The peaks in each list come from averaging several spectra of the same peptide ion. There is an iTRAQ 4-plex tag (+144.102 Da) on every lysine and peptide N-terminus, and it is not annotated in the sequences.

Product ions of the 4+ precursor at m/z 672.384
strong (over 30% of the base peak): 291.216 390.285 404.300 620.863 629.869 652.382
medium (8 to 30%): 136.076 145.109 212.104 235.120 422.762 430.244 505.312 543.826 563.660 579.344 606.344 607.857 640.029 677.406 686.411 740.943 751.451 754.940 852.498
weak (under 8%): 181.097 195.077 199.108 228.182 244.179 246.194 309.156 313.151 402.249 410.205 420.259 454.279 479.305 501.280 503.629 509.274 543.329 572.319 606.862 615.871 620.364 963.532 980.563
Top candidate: VGEAAKLEATLHPTQTVFDVK (prob. 0.99)
Calculated monoisotopic mass: 2685.5067 Da
Order not shown by the fragments: G2-E3, P13-T14
Interpreted peaks: 390.285 [y2], 291.216 [y1], 620.863 [b10-H2O^2], 652.382 [y4], 629.869 [b10^2], 543.826 [b8^2], 505.312 [y3], 579.344 [b9^2], 145.109 [cleaved tag], 677.406 [b11-H2O^2], 852.498 [y6], 751.451 [y5], 686.411 [b11^2], 422.762 [b6^2], 235.120 [internal-HP], 754.940 [b12^2], 430.244 [b3], 503.629 [b12^3], 479.305 [b7^2], 199.108 [internal-PT], 181.097 [internal-PT-H2O], 501.280 [b4], 402.249 [a3], 980.563 [y7], 572.319 [b5], 963.532 [y7-NH3], 244.179 [b1]

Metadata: Sample organism: Plasmodium falciparum. Fragmentation method: HCD.